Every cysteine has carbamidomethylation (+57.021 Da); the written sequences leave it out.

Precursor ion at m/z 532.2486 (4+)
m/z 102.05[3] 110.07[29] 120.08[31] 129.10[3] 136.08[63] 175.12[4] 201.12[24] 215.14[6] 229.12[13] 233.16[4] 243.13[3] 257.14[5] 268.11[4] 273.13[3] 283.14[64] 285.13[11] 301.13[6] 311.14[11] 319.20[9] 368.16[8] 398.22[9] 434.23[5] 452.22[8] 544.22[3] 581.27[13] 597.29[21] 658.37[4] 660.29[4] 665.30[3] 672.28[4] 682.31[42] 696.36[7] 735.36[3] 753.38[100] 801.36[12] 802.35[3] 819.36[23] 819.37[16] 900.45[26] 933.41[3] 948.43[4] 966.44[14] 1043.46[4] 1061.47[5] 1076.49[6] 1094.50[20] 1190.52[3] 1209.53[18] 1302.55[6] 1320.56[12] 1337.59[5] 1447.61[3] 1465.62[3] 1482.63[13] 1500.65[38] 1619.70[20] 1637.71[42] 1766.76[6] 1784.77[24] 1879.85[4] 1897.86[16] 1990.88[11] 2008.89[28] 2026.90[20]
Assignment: VELFHYQDGAFHTEYNR
Certainty: high, 99%
Lower-ranked matches: none found
Mods: none
Formula: C97H132N26O29
Intensity explained: 67%
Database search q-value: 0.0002
Precursor neutral mass: 2124.965 Da
Explained peaks: imm E (102.05), imm H (110.07), imm F (120.08), imm Y (136.08), y1 (175.12), a2 (201.12), internal EL-CO (215.14), b2 (229.12), internal EL (243.13), internal FH-CO (257.14), internal HY-CO (273.13), internal FH (285.13), internal HY (301.13), internal LFH (398.22), y3 (452.22), internal HYQD (544.22), y4 (581.27), y11-H2O 2+ (660.29), y5 (682.31), y6-H2O (801.36), y6-NH3 (802.35), y13 2+ (819.36), y6 (819.37), y7-H2O (948.43), y7 (966.44), y9-H2O (1076.49), y9 (1094.50), y10 (1209.53), y11-NH3 (1320.56), y11 (1337.59), y12-H2O (1482.63), y12 (1500.65), y13-H2O (1619.70), y13 (1637.71), y14-H2O (1766.76), y14 (1784.77), y15-H2O (1879.85), y15 (1897.86), y16-H2O (2008.89), y16 (2026.90)

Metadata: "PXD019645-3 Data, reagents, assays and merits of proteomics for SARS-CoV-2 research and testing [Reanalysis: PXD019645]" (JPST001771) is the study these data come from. Sample details: material: cells. Enzyme used for proteolysis: trypsin. The instrument in this experiment was Orbitrap Fusion Lumos.